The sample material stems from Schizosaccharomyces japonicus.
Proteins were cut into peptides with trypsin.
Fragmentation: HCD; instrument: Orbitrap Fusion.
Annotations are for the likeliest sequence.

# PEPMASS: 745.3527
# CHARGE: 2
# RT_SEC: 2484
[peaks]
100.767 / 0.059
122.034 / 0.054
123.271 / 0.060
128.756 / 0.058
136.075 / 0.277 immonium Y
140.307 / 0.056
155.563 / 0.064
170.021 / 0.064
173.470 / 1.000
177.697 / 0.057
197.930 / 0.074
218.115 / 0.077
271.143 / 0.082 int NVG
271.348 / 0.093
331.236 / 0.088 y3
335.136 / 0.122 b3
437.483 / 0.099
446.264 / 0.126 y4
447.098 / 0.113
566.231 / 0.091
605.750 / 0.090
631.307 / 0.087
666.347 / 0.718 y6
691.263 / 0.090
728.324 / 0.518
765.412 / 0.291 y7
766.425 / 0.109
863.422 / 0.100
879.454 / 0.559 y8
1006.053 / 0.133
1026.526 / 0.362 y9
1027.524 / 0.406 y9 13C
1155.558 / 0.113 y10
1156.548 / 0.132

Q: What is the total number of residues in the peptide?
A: 13 residues long.

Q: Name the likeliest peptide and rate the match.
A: YGNEFNVGYDIAK (firm)

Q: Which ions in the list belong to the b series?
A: b3.